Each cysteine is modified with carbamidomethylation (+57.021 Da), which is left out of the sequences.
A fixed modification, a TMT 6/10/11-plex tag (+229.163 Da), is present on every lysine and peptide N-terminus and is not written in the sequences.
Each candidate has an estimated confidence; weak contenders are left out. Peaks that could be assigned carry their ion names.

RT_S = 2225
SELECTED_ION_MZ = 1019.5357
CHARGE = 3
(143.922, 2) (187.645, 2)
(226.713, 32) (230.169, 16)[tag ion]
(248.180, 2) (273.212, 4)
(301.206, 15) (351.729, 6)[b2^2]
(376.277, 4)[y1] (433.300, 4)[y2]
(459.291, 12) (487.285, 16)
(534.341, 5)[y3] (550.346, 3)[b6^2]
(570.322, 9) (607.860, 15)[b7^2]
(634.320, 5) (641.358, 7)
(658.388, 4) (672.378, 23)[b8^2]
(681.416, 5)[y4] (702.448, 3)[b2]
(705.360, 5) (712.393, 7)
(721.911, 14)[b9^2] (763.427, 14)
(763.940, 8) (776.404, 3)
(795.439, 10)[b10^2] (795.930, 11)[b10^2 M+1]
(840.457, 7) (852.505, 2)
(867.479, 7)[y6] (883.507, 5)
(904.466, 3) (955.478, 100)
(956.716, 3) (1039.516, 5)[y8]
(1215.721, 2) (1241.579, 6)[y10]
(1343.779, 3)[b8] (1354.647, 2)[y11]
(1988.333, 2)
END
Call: KDLGINDEVM[+15.9949]LLSDGN[+0.9840]GEFTGK
Estimated confidence: 0.95
PTMs: oxidation on M10 and deamidation on N16
Molecular formula: C124[13C]12H221N28[15N]3O45S
Precursor error: -4.6 ppm
Precursor neutral mass: 3055.585 Da

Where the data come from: The sample comes from Arabidopsis thaliana. Sample details: material: whole seedlings. Protein digestion was performed with trypsin. MS/MS on Q Exactive, fragmentation by HCD.